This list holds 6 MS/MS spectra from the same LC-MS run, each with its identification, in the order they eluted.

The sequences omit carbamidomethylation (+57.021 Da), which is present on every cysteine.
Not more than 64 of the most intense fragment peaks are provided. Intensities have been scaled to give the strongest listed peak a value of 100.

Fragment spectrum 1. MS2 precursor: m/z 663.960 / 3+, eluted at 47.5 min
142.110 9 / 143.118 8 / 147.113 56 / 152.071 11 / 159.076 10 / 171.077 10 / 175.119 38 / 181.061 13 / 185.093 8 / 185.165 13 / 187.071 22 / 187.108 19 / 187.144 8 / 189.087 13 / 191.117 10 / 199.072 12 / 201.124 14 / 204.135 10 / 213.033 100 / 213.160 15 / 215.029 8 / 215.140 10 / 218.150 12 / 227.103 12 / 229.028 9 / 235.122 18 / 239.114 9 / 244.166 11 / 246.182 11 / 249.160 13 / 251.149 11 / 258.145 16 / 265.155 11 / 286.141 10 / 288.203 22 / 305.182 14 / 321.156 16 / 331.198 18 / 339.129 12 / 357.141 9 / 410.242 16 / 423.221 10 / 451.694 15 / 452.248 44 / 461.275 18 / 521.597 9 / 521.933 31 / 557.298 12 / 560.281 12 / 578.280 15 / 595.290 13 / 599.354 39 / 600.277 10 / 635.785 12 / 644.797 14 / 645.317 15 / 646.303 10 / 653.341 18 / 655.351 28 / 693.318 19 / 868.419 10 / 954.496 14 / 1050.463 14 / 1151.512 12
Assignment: ESGTETPHTGGFNDHFEK
Estimated confidence: fairly high, 90%
Matched peaks:
| m/z | ion |
|---|---|
| 147.113 | y1 |
| 189.087 | a2 |
| 199.072 | b2-H2O |
| 258.145 | y2-H2O |
| 357.141 | b4-H2O |
| 423.221 | y3 |
| 560.281 | y4 |
| 635.785 | y11-H2O^2+ |
| 644.797 | y11^2+ |
| 693.318 | y12^2+ |
| 1050.463 | y9 |
| 1151.512 | y10 |

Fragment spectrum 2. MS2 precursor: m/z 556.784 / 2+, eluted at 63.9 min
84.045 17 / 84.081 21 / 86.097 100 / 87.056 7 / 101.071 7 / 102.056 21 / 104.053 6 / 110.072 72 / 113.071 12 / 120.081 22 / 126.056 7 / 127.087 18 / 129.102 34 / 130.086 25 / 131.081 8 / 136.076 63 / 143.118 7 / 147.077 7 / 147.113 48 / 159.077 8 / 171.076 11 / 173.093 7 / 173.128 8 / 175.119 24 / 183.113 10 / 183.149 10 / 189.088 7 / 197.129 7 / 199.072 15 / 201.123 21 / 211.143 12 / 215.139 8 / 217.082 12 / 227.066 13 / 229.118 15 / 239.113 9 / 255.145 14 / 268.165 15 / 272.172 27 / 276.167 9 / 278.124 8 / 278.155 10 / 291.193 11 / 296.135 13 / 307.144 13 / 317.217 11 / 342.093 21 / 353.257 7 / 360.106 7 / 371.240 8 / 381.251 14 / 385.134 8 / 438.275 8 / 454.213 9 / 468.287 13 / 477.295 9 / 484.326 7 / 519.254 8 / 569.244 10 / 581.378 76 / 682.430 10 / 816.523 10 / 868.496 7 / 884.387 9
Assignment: EDDATPLVPR
Estimated confidence: high, 99%
Matched peaks:
| m/z | ion |
|---|---|
| 84.045 | imm. E-H2O |
| 86.097 | imm. L/I |
| 102.056 | a1 |
| 175.119 | y1 |
| 217.082 | a2 |
| 227.066 | b2-H2O |
| 255.145 | y2-NH3 |
| 272.172 | y2 |
| 291.193 | y5^2+ |
| 342.093 | b3-H2O |
| 360.106 | b3 |
| 371.240 | y3 |
| 484.326 | y4 |
| 581.378 | y5 |
| 682.430 | y6 |
| 868.496 | y8 |

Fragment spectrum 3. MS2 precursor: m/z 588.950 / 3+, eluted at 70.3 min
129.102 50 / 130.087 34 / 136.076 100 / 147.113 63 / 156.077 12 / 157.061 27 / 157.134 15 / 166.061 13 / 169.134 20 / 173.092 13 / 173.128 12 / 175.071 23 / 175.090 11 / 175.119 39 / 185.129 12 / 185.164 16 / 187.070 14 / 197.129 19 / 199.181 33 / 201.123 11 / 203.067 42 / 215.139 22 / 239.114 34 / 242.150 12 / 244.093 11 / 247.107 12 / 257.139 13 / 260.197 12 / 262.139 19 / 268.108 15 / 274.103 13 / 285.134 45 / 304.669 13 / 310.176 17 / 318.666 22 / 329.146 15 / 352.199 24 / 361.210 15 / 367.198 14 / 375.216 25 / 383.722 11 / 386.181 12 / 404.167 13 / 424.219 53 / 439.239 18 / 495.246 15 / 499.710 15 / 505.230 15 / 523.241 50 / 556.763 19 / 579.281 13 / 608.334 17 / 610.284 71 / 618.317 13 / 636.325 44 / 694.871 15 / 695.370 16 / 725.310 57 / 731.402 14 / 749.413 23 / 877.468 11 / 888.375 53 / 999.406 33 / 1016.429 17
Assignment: FHTHLLQYDGEGGYK
Estimated confidence: high, 99%
Matched peaks:
| m/z | ion |
|---|---|
| 129.102 | y1-H2O |
| 130.087 | y1-NH3 |
| 136.076 | imm. Y |
| 147.113 | y1 |
| 187.070 | GE internal |
| 239.114 | HT internal |
| 242.150 | LQ internal |
| 244.093 | GEG internal |
| 257.139 | a2 |
| 285.134 | b2 |
| 310.176 | y2 |
| 318.666 | b5^2+ |
| 352.199 | THL internal |
| 367.198 | y3 |
| 386.181 | b3 |
| 424.219 | y4 |
| 439.239 | b7^2+ |
| 495.246 | a4 |
| 499.710 | y9-H2O^2+ |
| 505.230 | b4-H2O |
| 523.241 | b4 |
| 608.334 | a5 |
| 610.284 | y6 |
| 618.317 | b5-H2O |
| 636.325 | b5 |
| 725.310 | y7 |
| 731.402 | b6-H2O |
| 749.413 | b6 |
| 877.468 | b7 |
| 888.375 | y8 |
| 999.406 | y9-NH3 |
| 1016.429 | y9 |

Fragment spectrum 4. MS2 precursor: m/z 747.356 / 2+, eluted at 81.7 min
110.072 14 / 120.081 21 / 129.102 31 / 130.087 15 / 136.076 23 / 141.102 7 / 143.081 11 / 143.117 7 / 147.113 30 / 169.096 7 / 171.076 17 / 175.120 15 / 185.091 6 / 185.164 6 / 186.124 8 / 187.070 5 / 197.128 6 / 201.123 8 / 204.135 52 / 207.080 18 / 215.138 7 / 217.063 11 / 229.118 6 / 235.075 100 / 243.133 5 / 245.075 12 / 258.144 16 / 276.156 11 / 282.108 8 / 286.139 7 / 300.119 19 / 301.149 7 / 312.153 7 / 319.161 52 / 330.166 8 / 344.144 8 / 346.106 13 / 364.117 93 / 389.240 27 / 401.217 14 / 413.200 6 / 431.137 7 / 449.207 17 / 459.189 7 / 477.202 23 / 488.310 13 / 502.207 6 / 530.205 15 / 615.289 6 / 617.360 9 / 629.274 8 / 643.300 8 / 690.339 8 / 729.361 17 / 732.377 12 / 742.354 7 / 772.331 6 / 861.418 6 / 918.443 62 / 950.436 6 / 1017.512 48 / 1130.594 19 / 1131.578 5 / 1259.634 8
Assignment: M[Oxidation]SEIVGEDEVLEK
Estimated confidence: high, 99%
Matched peaks:
| m/z | ion |
|---|---|
| 129.102 | y1-H2O |
| 130.087 | y1-NH3 |
| 147.113 | y1 |
| 171.076 | b2-CH4SO |
| 187.070 | GE internal |
| 201.123 | EV-CO internal |
| 207.080 | a2 |
| 215.138 | EI-CO internal |
| 217.063 | b2-H2O |
| 229.118 | EV internal |
| 235.075 | b2 |
| 243.133 | EI internal |
| 245.075 | ED internal |
| 258.144 | y2-H2O |
| 276.156 | y2 |
| 286.139 | VGE internal |
| 300.119 | b3-CH4SO |
| 312.153 | SEI-H2O internal |
| 330.166 | SEI internal |
| 344.144 | DEV internal |
| 346.106 | b3-H2O |
| 364.117 | b3 |
| 389.240 | y3 |
| 449.207 | a4 |
| 459.189 | b4-H2O |
| 477.202 | b4 |
| 488.310 | y4 |
| 732.377 | y6 |
| 861.418 | y7 |
| 918.443 | y8 |
| 1017.512 | y9 |
| 1130.594 | y10 |
| 1259.634 | y11 |

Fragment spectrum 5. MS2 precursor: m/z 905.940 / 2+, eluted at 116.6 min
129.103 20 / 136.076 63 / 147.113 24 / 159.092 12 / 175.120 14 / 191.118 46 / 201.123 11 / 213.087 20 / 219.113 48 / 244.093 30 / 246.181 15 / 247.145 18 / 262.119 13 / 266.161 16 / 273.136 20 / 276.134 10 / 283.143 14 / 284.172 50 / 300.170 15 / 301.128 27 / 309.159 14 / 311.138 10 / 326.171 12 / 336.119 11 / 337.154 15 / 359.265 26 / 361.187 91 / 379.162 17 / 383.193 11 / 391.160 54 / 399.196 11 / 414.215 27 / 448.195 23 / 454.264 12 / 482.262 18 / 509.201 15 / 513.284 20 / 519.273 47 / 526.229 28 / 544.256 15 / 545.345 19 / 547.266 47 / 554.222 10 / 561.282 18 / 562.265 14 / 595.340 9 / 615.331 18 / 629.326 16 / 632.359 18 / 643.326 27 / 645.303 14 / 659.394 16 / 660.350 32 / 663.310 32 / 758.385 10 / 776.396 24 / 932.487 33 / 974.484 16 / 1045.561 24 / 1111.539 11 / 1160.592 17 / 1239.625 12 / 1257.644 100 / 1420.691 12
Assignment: FAGDYPDLGVITYDHK
Estimated confidence: high, 99%
Matched peaks:
| m/z | ion |
|---|---|
| 129.103 | y1-H2O |
| 136.076 | imm. Y |
| 147.113 | y1 |
| 191.118 | a2 |
| 213.087 | PD internal |
| 219.113 | b2 |
| 244.093 | AGD internal |
| 266.161 | y2-H2O |
| 276.134 | b3 |
| 284.172 | y2 |
| 326.171 | PDL internal |
| 336.119 | GDY internal |
| 383.193 | PDLG internal |
| 391.160 | b4 |
| 399.196 | y3 |
| 482.262 | PDLGV internal |
| 526.229 | a5 |
| 544.256 | y4-H2O |
| 554.222 | b5 |
| 562.265 | y4 |
| 595.340 | PDLGVI internal |
| 629.326 | y11^2+ |
| 645.303 | y5-H2O |
| 663.310 | y5 |
| 758.385 | y6-H2O |
| 776.396 | y6 |
| 932.487 | y8 |
| 1045.561 | y9 |
| 1160.592 | y10 |
| 1239.625 | y11-H2O |
| 1257.644 | y11 |
| 1420.691 | y12 |

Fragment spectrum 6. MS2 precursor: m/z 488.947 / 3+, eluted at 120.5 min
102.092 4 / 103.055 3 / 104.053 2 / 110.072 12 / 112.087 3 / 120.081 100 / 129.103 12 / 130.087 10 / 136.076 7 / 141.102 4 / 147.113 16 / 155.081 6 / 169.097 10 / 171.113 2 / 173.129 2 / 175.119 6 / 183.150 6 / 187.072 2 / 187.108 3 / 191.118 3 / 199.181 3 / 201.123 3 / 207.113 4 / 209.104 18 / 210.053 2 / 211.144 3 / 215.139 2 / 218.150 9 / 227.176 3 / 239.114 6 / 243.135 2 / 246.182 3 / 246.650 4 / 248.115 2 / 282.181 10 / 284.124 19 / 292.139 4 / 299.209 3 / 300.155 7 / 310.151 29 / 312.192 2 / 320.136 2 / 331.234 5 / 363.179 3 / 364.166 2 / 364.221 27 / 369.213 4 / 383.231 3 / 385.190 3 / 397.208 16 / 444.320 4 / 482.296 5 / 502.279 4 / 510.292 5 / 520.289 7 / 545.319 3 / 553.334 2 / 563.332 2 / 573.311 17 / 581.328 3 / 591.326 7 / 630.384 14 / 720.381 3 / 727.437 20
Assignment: AHTPIAFPGELLAK
Estimated confidence: high, 99%
Matched peaks:
| m/z | ion |
|---|---|
| 110.072 | imm. H |
| 120.081 | imm. F |
| 129.103 | y1-H2O |
| 130.087 | y1-NH3 |
| 147.113 | y1 |
| 155.081 | PG internal |
| 183.150 | PI-CO internal |
| 187.072 | GE internal |
| 199.181 | LL-CO internal |
| 201.123 | y2-NH3 |
| 209.104 | b2 |
| 211.144 | PI internal |
| 215.139 | EL-CO internal |
| 218.150 | y2 |
| 227.176 | LL internal |
| 239.114 | HT internal |
| 243.135 | EL internal |
| 282.181 | PIA internal |
| 284.124 | PGE internal |
| 292.139 | b3-H2O |
| 300.155 | GEL internal |
| 310.151 | b3 |
| 312.192 | TPI internal |
| 331.234 | y3 |
| 364.221 | y7^2+ |
| 383.231 | TPIA internal |
| 397.208 | PGEL internal |
| 444.320 | y4 |
| 502.279 | b5-H2O |
| 510.292 | PGELL internal |
| 520.289 | b5 |
| 563.332 | a6 |
| 573.311 | b6-H2O |
| 581.328 | PGELLA internal |
| 591.326 | b6 |
| 630.384 | y6 |
| 720.381 | b7-H2O |
| 727.437 | y7 |

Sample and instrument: The study covers Caenorhabditis elegans and Homo sapiens. Protein cleavage by trypsin. Mass spectrometer Q Exactive HF, fragmentation HCD.